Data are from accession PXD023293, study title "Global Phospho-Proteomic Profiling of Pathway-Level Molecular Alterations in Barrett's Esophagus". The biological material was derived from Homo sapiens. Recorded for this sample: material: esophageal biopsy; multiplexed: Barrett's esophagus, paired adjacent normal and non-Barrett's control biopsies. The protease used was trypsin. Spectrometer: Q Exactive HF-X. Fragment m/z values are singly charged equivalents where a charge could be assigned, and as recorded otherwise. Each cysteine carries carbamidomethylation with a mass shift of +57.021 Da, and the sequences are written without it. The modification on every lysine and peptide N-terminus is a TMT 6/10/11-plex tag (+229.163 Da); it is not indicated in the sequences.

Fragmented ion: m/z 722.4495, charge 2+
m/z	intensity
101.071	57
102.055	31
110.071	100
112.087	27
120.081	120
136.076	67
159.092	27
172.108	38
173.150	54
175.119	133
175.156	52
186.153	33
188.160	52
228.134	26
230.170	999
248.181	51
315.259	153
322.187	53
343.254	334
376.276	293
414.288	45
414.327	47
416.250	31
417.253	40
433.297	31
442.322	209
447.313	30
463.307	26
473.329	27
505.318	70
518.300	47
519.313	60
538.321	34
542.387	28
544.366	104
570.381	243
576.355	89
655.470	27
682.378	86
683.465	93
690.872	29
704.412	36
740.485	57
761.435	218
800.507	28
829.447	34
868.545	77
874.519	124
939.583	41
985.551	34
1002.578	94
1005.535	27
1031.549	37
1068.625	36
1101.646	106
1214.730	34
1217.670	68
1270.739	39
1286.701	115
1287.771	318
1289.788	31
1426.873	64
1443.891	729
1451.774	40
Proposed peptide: LVQLGQAEK (firm)
Modified residues: only the fixed ones
Formula: C59[13C]8H116N14[15N]2O18
Theoretical neutral mass: 1442.8863 Da
Precursor error: -1.3 ppm
Intensity explained: 65%
Backbone bonds with an ion: 8 of 8
Stretches of unproven order: none
Peak labels:
101.071	57	immonium Q
102.055	31	immonium E
110.071	100	?
112.087	27	?
120.081	120	?
136.076	67	?
159.092	27	?
172.108	38	?
173.150	54	?
175.119	133	?
175.156	52	?
186.153	33	?
188.160	52	?
228.134	26	?
230.170	999	tag ion
248.181	51	?
315.259	153	a(1)
322.187	53	?
343.254	334	b(1)
376.276	293	y(1)
414.288	45	?
414.327	47	a(2)
416.250	31	?
417.253	40	?
433.297	31	?
442.322	209	b(2)
447.313	30	?
463.307	26	?
473.329	27	?
505.318	70	y(2)
518.300	47	?
519.313	60	?
538.321	34	?
542.387	28	a(3)
544.366	104	?
570.381	243	b(3)
576.355	89	y(3)
655.470	27	a(4)
682.378	86	?
683.465	93	b(4)
690.872	29	?
704.412	36	y(4)
740.485	57	b(5)
761.435	218	y(5)
800.507	28	?
829.447	34	?
868.545	77	b(6)
874.519	124	y(6)
939.583	41	b(7)
985.551	34	y(7)-NH3
1002.578	94	y(7)
1005.535	27	?
1031.549	37	?
1068.625	36	b(8)
1101.646	106	y(8)
1214.730	34	?
1217.670	68	?
1270.739	39	?
1286.701	115	?
1287.771	318	?
1289.788	31	?
1426.873	64	?
1443.891	729	precursor
1451.774	40	?